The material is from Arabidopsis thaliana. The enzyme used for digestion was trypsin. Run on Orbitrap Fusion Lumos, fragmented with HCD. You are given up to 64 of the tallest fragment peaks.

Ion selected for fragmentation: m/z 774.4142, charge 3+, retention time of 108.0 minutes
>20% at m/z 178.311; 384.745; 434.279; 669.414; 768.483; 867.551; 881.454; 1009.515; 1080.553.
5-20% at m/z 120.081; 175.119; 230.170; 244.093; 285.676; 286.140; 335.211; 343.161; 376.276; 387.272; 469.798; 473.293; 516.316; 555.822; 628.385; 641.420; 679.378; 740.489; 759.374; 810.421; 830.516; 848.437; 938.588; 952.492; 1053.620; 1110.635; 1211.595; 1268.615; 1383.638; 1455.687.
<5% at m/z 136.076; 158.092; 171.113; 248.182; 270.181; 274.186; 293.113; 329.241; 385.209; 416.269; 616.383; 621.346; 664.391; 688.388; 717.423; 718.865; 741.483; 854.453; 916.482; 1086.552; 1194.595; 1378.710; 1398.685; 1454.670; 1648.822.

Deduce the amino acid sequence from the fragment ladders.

At charge 3+, a precursor m/z of 774.4142 gives a neutral mass of 2320.221 Da.

y series from the C-terminal end, starting value H2O + H+ (19.018):
y1 175.119: +156.101 = R
y2 274.186: +99.067 = V
y3 387.272: +113.086 = L/I
y4 516.316: +129.044 = E
y5 679.378: +163.062 = Y
y6 810.421: +131.043 = M
y7 881.454: +71.033 = A
y8 952.492: +71.038 = A
y9 1009.515: +57.023 = G
y10 1080.553: +71.038 = A
y11 1211.595: +131.042 = M
y12 1268.615: +57.020 = G
y13 1383.638: +115.023 = D
y14 1454.670: +71.032 = A
How far from the last y ion to MH+? 866.56 = an unread stretch

The b-ion series, read from the N-terminus, with a start of 1.007 (one proton):
b1 329.241: +328.234 = V with the terminal +229.16
b2 416.269: +87.028 = S
b3 473.293: +57.024 = G
b5 669.414: +196.121 = maybe P + V; order not shown
b6 768.483: +99.069 = V
b7 867.551: +99.068 = V
b8 938.588: +71.037 = A
b9 1053.620: +115.032 = D
b10 1110.635: +57.015 = G

Partial sequence: [TMT6plex]-VSG<gap 196.121>VVADGMAGAAMYELVR. L stands for leucine or isoleucine, which have the same mass.

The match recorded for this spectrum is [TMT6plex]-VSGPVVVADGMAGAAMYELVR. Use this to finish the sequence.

Gap 196.121 -> PV (196.121)
Total: 2320.212 Da calculated, 2320.221 Da from the precursor.

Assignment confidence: confident
Interpreted peaks:
175.119  y1 +R
274.186  y2 +V
387.272  y3 +L
516.316  y4 +E
679.378  y5 +Y
810.421  y6 +M
881.454  y7 +A
952.492  y8 +A
1009.515  y9 +G
1080.553  y10 +A
1211.595  y11 +M
1268.615  y12 +G
1383.638  y13 +D
1454.670  y14 +A
329.241  b1 +[TMT6plex]-V
416.269  b2 +S
473.293  b3 +G
669.414  b5 +PV
768.483  b6 +V
867.551  b7 +V
938.588  b8 +A
1053.620  b9 +D
1110.635  b10 +G
158.092  y1-NH3
641.420  a5
740.489  a6
171.113  int(VA)
244.093  int(ADG)
270.181  int(VVA)
286.140  int(VAD)
293.113  int(YE)
343.161  int(VADG)
385.209  int(VVAD)
136.076  Imm-Y
230.170  tag ion